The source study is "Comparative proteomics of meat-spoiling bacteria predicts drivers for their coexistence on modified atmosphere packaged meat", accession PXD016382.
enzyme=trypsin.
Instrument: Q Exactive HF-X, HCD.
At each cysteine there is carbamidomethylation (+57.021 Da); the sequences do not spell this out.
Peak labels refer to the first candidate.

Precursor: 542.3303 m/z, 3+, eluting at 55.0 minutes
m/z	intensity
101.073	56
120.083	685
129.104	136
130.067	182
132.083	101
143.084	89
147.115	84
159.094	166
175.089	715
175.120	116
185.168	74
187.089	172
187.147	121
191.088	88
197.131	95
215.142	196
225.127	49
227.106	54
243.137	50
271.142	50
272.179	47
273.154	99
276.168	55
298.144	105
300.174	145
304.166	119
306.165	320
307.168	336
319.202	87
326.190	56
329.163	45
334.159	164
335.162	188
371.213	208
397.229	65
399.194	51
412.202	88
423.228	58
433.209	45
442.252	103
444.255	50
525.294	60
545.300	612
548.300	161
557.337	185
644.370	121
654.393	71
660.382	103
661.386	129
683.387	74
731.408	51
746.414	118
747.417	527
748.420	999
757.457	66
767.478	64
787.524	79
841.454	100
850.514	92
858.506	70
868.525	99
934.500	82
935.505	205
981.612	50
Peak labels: 129.104 = y1-H2O, 147.115 = y1, 273.154 = y5++, 298.144 = b3-H2O, 319.202 = y3, 444.255 = b4, 545.300 = y5, 557.337 = b5, 644.370 = y6, 654.393 = b6, 757.457 = y7, 767.478 = b7, 850.514 = b8-H2O, 858.506 = y8, 868.525 = b8, 981.612 = b9
Ranked matches:
- DSLKIPITLVPEATK - secure
Modifications: none; Share of listed intensity explained: 20%; Cleavages seen: 9 of 14; Protein: ABC transporter permease (CKN69_01445, A0A7Z8G6W0); Residues: 376-390; Organism: Carnobacterium divergens